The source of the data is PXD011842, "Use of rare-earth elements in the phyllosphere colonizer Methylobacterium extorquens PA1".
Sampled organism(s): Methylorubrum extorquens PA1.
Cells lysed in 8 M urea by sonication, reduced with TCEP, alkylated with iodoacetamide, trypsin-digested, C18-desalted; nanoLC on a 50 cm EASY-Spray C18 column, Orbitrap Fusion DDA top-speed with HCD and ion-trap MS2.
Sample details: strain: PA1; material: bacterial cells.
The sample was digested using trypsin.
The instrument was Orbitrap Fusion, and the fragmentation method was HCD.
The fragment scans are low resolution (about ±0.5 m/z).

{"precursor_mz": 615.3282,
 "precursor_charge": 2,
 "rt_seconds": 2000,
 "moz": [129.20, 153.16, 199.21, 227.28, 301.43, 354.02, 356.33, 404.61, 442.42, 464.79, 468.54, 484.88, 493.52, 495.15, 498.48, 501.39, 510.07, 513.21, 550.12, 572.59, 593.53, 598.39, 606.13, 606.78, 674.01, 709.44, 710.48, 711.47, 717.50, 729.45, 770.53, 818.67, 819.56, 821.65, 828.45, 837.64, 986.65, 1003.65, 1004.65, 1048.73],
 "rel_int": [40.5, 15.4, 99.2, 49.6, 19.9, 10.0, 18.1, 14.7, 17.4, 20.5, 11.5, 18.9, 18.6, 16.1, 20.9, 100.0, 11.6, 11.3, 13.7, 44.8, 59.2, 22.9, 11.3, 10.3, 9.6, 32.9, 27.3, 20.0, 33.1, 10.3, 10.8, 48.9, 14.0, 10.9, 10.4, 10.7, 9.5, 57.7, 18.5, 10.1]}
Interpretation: LLGQTTDPTQR
Confidence: near certain
Could also be: nothing close
Modifications: none | Chemical formula: C51H88N16O19 | Share of listed intensity explained: 49%
Matched peaks:
199.21  a2
227.28  b2
493.52  y9-H2O++
501.39  y4
598.39  y5-H2O
606.78  p-H2O++
717.50  y6
729.45  b7
818.67  y7
819.56  y7 M+1
986.65  y9-NH3
1003.65  y9
1004.65  y9 M+1